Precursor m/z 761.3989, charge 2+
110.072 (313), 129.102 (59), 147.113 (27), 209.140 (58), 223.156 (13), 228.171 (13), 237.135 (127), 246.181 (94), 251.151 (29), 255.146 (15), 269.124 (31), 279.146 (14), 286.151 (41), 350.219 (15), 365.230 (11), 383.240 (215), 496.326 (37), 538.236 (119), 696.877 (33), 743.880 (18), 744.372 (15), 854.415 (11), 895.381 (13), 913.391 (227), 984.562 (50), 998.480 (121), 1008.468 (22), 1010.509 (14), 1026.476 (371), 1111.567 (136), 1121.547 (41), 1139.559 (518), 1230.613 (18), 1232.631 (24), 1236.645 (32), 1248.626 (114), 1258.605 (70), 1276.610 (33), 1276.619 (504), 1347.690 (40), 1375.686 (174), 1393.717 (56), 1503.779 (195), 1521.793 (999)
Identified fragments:
m/z 147.113: y1
m/z 246.181: y2
m/z 383.240: y3
m/z 496.326: y4
m/z 984.562: y9
m/z 1236.645: y11
m/z 696.877: y12++
m/z 286.151: b2
m/z 538.236: b4
m/z 913.391: b8
m/z 1026.476: b9
m/z 1139.559: b10
m/z 1276.619: b11
m/z 1375.686: b12
m/z 129.102: y1-H2O
m/z 228.171: y2-H2O
m/z 365.230: y3-H2O
m/z 269.124: b2-NH3
m/z 895.381: b8-H2O
m/z 1008.468: b9-H2O
m/z 1121.547: b10-H2O
m/z 1258.605: b11-H2O
m/z 998.480: a9
m/z 1111.567: a10
m/z 1248.626: a11
m/z 1347.690: a12
m/z 1521.793: parent
m/z 209.140: HV-CO internal
m/z 223.156: IH-CO internal
m/z 237.135: HV internal
m/z 251.151: IH internal
m/z 350.219: IHV internal
m/z 110.072: immonium H
Interpretation: ERHDGGFNIIHVK (confidence 99%)
Modifications: none
Molecular formula: C67H104N22O19
Mass error: -1.0 ppm
Backbone bonds with an ion: 8 of 12
Order taken from the database: H3-D4, G5-N8

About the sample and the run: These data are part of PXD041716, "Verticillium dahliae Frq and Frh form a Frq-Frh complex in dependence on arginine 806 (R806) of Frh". Species: Verticillium dahliae JR2. Conditions of this sample: strain: JR2; material: mycelium; medium: simulated xylem medium; time: 2 days; extract: GFP pull-down eluate. The digesting enzyme was trypsin. The mass spectrometer used for acquisition was Q Exactive HF. Processing: isotope clusters collapsed and converted to charge 1; other peaks left as measured.